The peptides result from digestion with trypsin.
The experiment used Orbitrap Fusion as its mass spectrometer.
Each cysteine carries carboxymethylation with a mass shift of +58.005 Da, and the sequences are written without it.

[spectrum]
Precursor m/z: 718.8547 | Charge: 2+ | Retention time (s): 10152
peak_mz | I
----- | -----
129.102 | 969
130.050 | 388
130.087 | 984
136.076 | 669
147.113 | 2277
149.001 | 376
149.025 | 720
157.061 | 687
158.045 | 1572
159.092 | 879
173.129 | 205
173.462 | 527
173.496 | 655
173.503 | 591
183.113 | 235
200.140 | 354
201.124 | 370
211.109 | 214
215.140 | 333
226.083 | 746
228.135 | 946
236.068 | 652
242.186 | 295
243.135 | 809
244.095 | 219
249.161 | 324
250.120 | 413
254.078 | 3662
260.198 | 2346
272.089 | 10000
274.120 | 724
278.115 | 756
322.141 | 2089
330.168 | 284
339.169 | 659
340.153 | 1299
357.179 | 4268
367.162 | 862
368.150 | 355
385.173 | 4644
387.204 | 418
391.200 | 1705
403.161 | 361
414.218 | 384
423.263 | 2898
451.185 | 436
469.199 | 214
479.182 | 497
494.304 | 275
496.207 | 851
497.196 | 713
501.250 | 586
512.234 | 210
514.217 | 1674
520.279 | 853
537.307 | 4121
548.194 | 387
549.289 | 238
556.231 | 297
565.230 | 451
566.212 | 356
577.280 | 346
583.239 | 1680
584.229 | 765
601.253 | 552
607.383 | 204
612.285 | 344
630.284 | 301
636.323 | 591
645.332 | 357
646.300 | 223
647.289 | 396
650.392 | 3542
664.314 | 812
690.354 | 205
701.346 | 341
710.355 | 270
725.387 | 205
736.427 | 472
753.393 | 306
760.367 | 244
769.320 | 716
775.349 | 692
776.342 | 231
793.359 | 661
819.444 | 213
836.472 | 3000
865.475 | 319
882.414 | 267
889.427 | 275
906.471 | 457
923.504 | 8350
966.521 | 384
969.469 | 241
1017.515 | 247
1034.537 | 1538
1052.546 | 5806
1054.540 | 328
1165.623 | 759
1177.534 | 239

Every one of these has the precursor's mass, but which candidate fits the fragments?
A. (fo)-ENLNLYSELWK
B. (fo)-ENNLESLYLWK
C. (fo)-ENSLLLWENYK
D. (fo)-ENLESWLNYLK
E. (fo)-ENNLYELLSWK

D, i.e. (fo)-ENLESWLNYLK. The number of matched b and y ions is 7 for A, 4 for B, 4 for C, 15 for D and 4 for E.

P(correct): 90%
Assignments: y1 (147.113), y2 (260.198), y3 (423.263), y4 (537.307), y5 (650.392), y6 (836.472), y7 (923.504), y8 (1052.546), y9 (1165.623), b1 (158.045), b2 (272.089), b3 (385.173), b4 (514.217), b5 (601.253), b9 (1177.534), y1-H2O (129.102), y1-NH3 (130.087), y2-H2O (242.186), y4-NH3 (520.279), y6-NH3 (819.444), y7-NH3 (906.471), y8-H2O (1034.537), b2-H2O (254.078), b3-H2O (367.162), b3-NH3 (368.150), b4-H2O (496.207), b4-NH3 (497.196), b5-H2O (583.239), b5-NH3 (584.229), b6-H2O (769.320), b7-H2O (882.414), a1 (130.050), a2 (244.095), a3 (357.179), precursor-NH3^2 (710.355), int NL-CO (200.140), int LE-CO (215.140), int NL (228.135), int LE (243.135), int NY-CO (250.120), int SW (274.120), int NY (278.115), int LES (330.168), int SWL (387.204), int LNY (391.200), int ESW (403.161), int WLN (414.218), int SWLN (501.250), int WLNY (577.280), Y immonium (136.076), W immonium (159.092)